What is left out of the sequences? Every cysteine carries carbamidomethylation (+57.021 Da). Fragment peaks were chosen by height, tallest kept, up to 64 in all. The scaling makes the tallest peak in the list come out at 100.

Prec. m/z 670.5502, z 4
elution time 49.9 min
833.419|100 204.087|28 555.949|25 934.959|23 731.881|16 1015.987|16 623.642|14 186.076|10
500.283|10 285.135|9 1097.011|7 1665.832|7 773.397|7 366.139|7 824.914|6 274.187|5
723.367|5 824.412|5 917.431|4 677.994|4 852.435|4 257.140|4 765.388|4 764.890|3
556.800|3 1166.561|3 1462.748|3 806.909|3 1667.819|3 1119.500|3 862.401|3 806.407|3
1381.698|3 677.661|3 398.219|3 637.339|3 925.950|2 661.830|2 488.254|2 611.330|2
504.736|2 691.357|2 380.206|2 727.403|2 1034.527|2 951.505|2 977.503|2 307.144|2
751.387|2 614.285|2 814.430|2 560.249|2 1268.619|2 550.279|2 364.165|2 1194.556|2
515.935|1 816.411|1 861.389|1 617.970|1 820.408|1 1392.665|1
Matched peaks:
- y2+, 274.187
- y4+, 500.283
- y5+, 637.339
- y6+, 751.387
- y7+, 852.435
- y8+, 951.505
- b2+, 285.135
- b3+, 398.219
- b5+, 611.330
- b3-H2O+, 380.206
- a2+, 257.140
- ox HexNAc-H2O, 186.076
- ox HexNAc, 204.087
- ox HexHexNAc, 366.139
- Y0+++, 488.254
- Y1+++, 555.949
- Y2+++, 623.642
- Y3+++, 677.661
- Y0++, 731.881
- Y1++, 833.419
- Y2++, 934.959
- Y3++, 1015.987
- Y4++, 1097.011
- Y0+, 1462.748
- Y1+, 1665.832
- Y3+++ M+1, 677.994
Putative peptide: HFIN[+1216.4229]VTNHPEVR (90%)
PTMs: an N-glycan of composition HexNAc2Hex5 on N4 | Elemental formula: C111H175N23O53 | Monoisotopic mass: 2678.1706 Da | Intensity explained: 77% | Bond coverage: 8 of 11 | Source protein: Vitellogenin (NEMVEDRAFT_v1g205229, A7S177) | Location: 620-631 | Precursor neutral mass: 2678.172 Da

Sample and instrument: The sample was prepared from Nematostella vectensis. The sample was digested using trypsin. Measured on Q Exactive (HCD).